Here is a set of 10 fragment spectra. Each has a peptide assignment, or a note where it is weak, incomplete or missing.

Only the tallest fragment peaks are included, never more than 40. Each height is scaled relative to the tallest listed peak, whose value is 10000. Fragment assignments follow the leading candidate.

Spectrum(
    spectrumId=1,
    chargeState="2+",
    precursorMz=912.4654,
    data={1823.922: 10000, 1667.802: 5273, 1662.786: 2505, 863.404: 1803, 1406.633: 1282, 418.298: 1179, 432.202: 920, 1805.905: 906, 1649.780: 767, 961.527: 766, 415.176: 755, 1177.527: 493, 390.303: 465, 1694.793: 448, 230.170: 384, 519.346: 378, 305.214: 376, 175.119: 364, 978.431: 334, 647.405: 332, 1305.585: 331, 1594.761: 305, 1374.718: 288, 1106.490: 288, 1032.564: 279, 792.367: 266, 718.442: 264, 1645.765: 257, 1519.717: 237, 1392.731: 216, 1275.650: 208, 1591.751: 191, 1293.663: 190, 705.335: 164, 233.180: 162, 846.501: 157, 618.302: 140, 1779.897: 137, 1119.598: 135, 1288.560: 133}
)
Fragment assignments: 1823.92 is p | 863.40 is y8 | 1406.63 is y13 | 418.30 is b1 | 432.20 is y3 | 961.53 is b6 | 415.18 is y3-17 | 1177.53 is y11 | 390.30 is a1 | 519.35 is b2 | 305.21 is intact tag | 175.12 is y1 | 978.43 is y9 | 647.41 is b3 | 1305.59 is y12 | 1374.72 is b11-18 | 1106.49 is y10 | 1032.56 is b7 | 792.37 is y7 | 718.44 is b4 | 1392.73 is b11 | 1275.65 is b10-18 | 1293.66 is b10 | 705.34 is y6 | 846.50 is b5 | 618.30 is y5 | 1119.60 is b8 | 1288.56 is y12-17
Top hit: [TMTpro]-LTQAQN[Deamidated]ASSSVPC[Carbamidomethyl]R
Match confidence: almost certain
Calculated mass: 1822.9168 Da; Explained intensity: 66%; Bond coverage: 12 of 13; Protein match: Sorbin and SH3 domain-containing protein 2 isoform X1 (SORBS2, A0A9F5MUI1); Location: 190-203; Taxon: Python bivittatus; Residues whose order the peaks leave open: P12-C13

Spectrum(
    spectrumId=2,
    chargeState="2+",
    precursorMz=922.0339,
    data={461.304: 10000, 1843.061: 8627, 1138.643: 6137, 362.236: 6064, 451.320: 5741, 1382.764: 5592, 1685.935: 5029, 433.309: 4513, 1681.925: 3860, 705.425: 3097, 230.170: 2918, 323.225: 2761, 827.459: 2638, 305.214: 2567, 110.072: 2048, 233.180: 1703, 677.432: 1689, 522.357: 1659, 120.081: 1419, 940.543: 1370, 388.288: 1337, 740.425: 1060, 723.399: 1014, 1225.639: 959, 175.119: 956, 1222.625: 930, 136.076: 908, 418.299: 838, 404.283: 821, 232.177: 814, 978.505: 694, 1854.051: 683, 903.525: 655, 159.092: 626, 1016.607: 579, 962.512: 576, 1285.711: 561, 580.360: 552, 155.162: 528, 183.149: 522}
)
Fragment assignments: 461.30 is b2 | 1843.06 is p | 1138.64 is y7 | 362.24 is b1 | 451.32 is y1 | 1382.76 is y9 | 433.31 is a2 | 705.43 is b4 | 827.46 is y4 | 305.21 is intact tag | 677.43 is a4 | 522.36 is y2 | 120.08 is immonium F | 940.54 is y5 | 740.43 is y3 | 723.40 is y3-17 | 903.53 is b6 | 159.09 is immonium W | 1016.61 is b7 | 1285.71 is y8
Top hit: [TMTpro]-GVPFPTLSW[Dioxidation]AK[TMTpro]
Match confidence: highly likely
Calculated mass: 1842.0537 Da; Explained intensity: 69%; Bond coverage: 9 of 10; Protein match: Titin (TTN, A0A9F5I8Y1); Location: 15437-15447; Taxon: Python bivittatus; Residues whose order the peaks leave open: P5-T6

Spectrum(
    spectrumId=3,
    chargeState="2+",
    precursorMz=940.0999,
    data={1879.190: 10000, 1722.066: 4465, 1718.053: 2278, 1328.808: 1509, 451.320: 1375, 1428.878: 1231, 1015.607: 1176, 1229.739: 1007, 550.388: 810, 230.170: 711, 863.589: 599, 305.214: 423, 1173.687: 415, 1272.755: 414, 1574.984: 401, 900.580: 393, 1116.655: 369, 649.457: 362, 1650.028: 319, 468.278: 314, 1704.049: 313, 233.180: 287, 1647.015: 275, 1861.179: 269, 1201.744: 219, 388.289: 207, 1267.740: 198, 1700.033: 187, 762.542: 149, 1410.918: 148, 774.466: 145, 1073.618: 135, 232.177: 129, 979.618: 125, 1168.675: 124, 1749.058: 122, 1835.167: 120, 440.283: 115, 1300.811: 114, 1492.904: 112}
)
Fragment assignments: 1328.81 is b6 | 451.32 is y1 | 1015.61 is b3 | 1229.74 is b5 | 550.39 is y2 | 863.59 is y5 | 305.21 is intact tag | 900.58 is b2 | 1116.66 is b4 | 649.46 is y3 | 468.28 is b1 | 1201.74 is a5 | 762.54 is y4 | 1410.92 is y7 | 440.28 is a1 | 1300.81 is a6
Top hit: [TMTpro]-YK[TMTpro]DTLVVK[TMTpro] as its M+1 isotope
Match confidence: almost certain
Calculated mass: 1877.1808 Da; Explained intensity: 28%; Bond coverage: 7 of 7; Protein match: Titin (TTN, A0A9F5I8Y1); Location: 20761-20768; Taxon: Python bivittatus; Residues whose order the peaks leave open: none

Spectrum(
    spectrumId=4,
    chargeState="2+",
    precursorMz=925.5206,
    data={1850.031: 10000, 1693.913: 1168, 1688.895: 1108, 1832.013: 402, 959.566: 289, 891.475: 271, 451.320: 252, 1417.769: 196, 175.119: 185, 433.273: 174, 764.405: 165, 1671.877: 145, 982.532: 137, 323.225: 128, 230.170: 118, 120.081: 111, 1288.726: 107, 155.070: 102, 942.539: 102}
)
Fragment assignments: 1850.03 is p | 959.57 is y8 | 891.48 is b5 | 1417.77 is y12 | 175.12 is y1 | 433.27 is b1 | 1288.73 is y11 | 942.54 is y8-17
Top hit: [TMTpro]-QETIDW[Dioxidation]LLGLAVR
Match confidence: less likely

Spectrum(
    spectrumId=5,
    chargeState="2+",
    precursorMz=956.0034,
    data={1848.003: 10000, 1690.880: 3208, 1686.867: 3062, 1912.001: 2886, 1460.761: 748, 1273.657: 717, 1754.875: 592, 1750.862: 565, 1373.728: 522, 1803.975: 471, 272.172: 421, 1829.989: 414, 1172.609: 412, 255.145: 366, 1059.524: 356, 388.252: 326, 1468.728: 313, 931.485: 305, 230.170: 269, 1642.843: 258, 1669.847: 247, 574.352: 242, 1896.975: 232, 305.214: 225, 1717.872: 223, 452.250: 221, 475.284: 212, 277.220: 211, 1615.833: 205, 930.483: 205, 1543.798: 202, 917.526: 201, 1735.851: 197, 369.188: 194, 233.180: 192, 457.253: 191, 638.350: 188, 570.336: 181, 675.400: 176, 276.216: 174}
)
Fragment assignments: 1273.66 is y11 | 272.17 is y2 | 1172.61 is y10 | 255.15 is y2-17 | 1059.52 is y9 | 574.35 is b3-64 | 305.21 is intact tag | 452.25 is b1 | 475.28 is b2-64 | 930.48 is y8 | 917.53 is b6-64 | 369.19 is y3-17 | 457.25 is y4 | 638.35 is b3 | 570.34 is y5 | 675.40 is b4-64
Top hit: [TMTpro]-M[Oxidation]SVTLEC[Carbamidomethyl]TVLANPR
Match confidence: highly likely
Calculated mass: 1909.9926 Da; Explained intensity: 15%; Bond coverage: 8 of 13; Protein match: Myomesin-3 (MYOM3, A0A9F2N3M7); Location: 149-162; Taxon: Python bivittatus; Residues whose order the peaks leave open: S2-V3, C7-V9, A11-N12, P13-R14

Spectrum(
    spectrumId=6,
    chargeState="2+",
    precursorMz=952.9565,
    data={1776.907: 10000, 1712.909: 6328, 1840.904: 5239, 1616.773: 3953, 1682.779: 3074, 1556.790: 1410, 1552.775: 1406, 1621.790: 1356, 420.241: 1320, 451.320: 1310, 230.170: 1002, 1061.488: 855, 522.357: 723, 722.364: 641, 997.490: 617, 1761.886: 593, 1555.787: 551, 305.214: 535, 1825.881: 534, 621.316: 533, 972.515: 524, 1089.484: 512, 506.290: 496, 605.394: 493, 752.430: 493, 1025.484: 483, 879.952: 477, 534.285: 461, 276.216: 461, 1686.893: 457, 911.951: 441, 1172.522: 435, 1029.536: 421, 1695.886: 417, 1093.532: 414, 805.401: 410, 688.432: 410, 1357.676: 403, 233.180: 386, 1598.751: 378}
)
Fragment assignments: 420.24 is b1 | 451.32 is y1 | 1061.49 is a7 | 522.36 is y2 | 722.36 is b4 | 305.21 is intact tag | 621.32 is b3 | 1089.48 is b7 | 506.29 is a2 | 1025.48 is b7-64 | 534.29 is b2 | 805.40 is b5-64
Top hit: [TMTpro]-DNSTM[Oxidation]GYMM[Dioxidation]AK[TMTpro]
Match confidence: less likely
Could also be: [TMTpro]-DNSTM[Oxidation]GYM[Dioxidation]MAK[TMTpro], less likely

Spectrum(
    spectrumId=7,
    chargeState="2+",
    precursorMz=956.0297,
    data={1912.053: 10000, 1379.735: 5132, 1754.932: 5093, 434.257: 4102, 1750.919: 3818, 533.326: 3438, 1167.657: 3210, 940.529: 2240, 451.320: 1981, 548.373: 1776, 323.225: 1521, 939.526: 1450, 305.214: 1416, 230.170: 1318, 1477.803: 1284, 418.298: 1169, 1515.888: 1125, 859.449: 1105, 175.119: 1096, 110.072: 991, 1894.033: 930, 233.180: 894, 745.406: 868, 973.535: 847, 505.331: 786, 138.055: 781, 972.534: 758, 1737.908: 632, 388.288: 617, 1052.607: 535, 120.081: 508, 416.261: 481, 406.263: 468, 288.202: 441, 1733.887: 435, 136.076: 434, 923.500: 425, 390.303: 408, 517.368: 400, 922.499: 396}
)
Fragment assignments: 434.26 is b1 | 533.33 is b2 | 939.53 is y8 | 305.21 is intact tag | 1477.80 is y13 | 859.45 is b5 | 175.12 is y1 | 745.41 is b4 | 973.54 is b6 13C | 505.33 is a2 | 972.53 is b6 | 1052.61 is y9 | 416.26 is y3 | 406.26 is a1 | 288.20 is y2 | 923.50 is y8-17 13C | 922.50 is y8-17
Top hit: [TMTpro]-EVPN[Deamidated]NLPPSLEQLR
Match confidence: more likely than not
Could also be: [TMTpro]-EVPNN[Deamidated]LPPSLEQLR, less likely
Protein match: Prolargin isoform X1 (PRELP, A0A9F5ITW7); Location: 189-202; Taxon: Python bivittatus

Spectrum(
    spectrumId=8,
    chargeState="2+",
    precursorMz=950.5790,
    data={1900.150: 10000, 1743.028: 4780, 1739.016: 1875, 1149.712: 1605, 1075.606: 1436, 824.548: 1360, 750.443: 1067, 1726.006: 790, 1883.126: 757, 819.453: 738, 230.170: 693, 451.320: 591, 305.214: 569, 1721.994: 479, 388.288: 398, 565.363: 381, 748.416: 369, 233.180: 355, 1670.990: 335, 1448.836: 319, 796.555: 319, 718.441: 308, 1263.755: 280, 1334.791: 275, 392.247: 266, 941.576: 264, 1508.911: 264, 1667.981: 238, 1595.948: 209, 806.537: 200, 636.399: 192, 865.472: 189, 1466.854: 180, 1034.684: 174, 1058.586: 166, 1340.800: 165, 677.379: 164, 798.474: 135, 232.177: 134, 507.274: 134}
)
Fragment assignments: 1149.71 is b5 | 1075.61 is y7 | 824.55 is b2 | 750.44 is y4 | 451.32 is y1 | 305.21 is intact tag | 565.36 is y2 | 1448.84 is b8 | 796.56 is a2 | 1263.76 is b6 | 1334.79 is b7 | 392.25 is b1 | 806.54 is b2-18 | 636.40 is y3 | 865.47 is y5 | 1034.68 is b4 | 1058.59 is y7-17
Top hit: [TMTpro]-SK[TMTpro]PLDNANK[TMTpro] as its M+1 isotope
Match confidence: almost certain
Calculated mass: 1898.1407 Da; Explained intensity: 28%; Bond coverage: 7 of 8; Protein match: Syntaxin-binding protein 3 (STXBP3, A0A9F2QZQ3); Location: 199-207; Taxon: Python bivittatus; Residues whose order the peaks leave open: P3-L4

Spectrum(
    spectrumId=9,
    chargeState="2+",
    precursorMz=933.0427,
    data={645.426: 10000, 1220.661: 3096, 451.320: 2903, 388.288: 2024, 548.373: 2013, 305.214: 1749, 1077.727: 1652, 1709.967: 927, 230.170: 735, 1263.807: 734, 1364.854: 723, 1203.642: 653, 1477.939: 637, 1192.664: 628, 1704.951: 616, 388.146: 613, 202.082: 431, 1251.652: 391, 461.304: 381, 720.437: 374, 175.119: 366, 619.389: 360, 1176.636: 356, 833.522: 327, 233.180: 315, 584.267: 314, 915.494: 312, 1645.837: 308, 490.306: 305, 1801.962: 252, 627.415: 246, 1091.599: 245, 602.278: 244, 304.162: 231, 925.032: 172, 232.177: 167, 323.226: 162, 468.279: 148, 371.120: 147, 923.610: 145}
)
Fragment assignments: 645.43 is y3 | 1220.66 is b8 | 451.32 is y1 | 548.37 is y2 | 305.21 is intact tag | 1077.73 is y4 | 1263.81 is y5 | 1364.85 is y6 | 1203.64 is b8-17 | 1477.94 is y7 | 1192.66 is a8 | 388.15 is b4 | 202.08 is b2 | 720.44 is int(TWK[TMTpro]) | 619.39 is int(WK[TMTpro]) | 833.52 is int(LTWK[TMTpro]) | 584.27 is b6-18 | 627.42 is y3-18 | 602.28 is b6 | 371.12 is b4-17
Top hit: NSADLTWK[TMTpro]PPK[TMTpro]
Match confidence: almost certain
Calculated mass: 1864.0704 Da; Explained intensity: 76%; Bond coverage: 8 of 10; Protein match: Titin (TTN, A0A9F5I8Y1); Location: 15321-15331; Taxon: Python bivittatus; Residues whose order the peaks leave open: N1-S2, A3-D4

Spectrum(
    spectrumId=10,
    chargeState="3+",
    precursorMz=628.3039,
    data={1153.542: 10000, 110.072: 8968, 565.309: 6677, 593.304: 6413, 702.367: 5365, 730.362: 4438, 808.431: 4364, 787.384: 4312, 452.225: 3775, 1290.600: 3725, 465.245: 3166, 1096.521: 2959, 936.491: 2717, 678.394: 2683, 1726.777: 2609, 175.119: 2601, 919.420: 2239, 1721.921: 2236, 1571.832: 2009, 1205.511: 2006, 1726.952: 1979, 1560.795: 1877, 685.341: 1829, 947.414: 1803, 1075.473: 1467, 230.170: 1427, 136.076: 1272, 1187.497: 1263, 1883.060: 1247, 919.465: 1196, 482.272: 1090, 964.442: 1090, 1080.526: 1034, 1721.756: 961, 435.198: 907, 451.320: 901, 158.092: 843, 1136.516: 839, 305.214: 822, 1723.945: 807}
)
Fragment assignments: none
Top hit: none found

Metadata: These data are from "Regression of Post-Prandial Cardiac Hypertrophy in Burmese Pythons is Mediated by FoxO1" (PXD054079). The sample was sourced from Python bivittatus. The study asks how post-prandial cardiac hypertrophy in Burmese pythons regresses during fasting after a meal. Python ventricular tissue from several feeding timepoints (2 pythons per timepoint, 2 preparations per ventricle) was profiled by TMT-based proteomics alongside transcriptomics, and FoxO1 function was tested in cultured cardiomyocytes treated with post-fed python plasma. Protease: trypsin. The instrument used was Q Exactive HF-X. Where isotope peaks gave a fragment's charge, it was converted to its singly charged m/z.